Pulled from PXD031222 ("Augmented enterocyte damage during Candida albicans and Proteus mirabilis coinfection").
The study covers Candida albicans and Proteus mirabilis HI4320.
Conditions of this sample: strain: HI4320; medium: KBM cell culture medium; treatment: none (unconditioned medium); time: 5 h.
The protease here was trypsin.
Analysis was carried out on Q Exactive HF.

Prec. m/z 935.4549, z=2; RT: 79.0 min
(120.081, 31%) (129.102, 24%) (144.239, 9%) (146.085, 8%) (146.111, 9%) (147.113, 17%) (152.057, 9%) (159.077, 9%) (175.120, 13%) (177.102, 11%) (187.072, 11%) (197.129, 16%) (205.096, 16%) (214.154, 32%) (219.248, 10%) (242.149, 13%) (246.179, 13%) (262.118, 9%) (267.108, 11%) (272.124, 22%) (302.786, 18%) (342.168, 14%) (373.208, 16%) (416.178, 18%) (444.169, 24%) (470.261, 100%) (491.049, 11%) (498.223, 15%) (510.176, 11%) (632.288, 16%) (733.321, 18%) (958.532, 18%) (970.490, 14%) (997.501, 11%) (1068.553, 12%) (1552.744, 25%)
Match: GDDGVVVC(cam)VGSGANLPPEK
Reliability: strong
Mods: carbamidomethylation on C8 | Molecular formula: C78H128N22O29S | Cleavages seen: 5 of 18 | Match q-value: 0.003
Ion assignments:
129.102 y1-H2O
147.113 y1
272.124 int. DGV
373.208 y3
416.178 a5
444.169 b5
470.261 y4
1068.553 y11